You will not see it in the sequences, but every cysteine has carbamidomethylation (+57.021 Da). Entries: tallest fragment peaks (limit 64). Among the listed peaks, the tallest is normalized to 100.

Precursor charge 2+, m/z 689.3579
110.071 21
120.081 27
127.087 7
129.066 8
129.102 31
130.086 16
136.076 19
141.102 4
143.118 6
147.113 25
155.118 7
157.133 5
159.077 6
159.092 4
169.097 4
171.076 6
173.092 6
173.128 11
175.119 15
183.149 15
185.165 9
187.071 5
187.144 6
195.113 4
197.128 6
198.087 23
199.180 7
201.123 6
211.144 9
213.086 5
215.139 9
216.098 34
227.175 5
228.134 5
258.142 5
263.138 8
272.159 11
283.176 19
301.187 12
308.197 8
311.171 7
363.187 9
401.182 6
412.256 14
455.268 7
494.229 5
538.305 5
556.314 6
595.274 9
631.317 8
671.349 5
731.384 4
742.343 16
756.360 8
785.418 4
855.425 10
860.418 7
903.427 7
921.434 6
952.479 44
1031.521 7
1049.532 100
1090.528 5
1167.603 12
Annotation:
* 120.081 = Imm-F
* 129.066 = b2
* 129.102 = y1-H2O
* 130.086 = y1-NH3
* 147.113 = y1
* 173.128 = SL-CO internal
* 183.149 = LP-CO internal
* 195.113 = PP internal
* 198.087 = b3-H2O
* 201.123 = SL internal
* 211.144 = LP internal
* 216.098 = b3
* 258.142 = y2-H2O
* 308.197 = LPP internal
* 311.171 = b4-H2O
* 363.187 = y3
* 455.268 = PPLF internal
* 494.229 = y4
* 556.314 = PPLFT internal
* 595.274 = y5
* 742.343 = y6
* 855.425 = y7
* 952.479 = y8
* 1031.521 = y9-H2O
* 1049.532 = y9
Proposed peptide: AGSLPPLFTMSEK [99%]
Modifications: none | Molecular formula: C62H100N14O19S | Precursor mass error: +0.2 ppm | Share of listed intensity explained: 59% | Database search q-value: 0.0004 | Order not shown by the fragments: A1-G2, S11-E12

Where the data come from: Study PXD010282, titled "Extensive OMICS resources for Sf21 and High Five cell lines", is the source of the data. Species listed for the study: Spodoptera frugiperda and Trichoplusia ni. Experimental condition: strain: Sf21; material: cells; extract: tryptic peptides, high pH reversed-phase prefractionated; method: MaxQuant Andromeda peak list, HCD FTMS. Proteolysis: trypsin. Processing: isotope clusters collapsed and converted to charge 1; other peaks left as measured.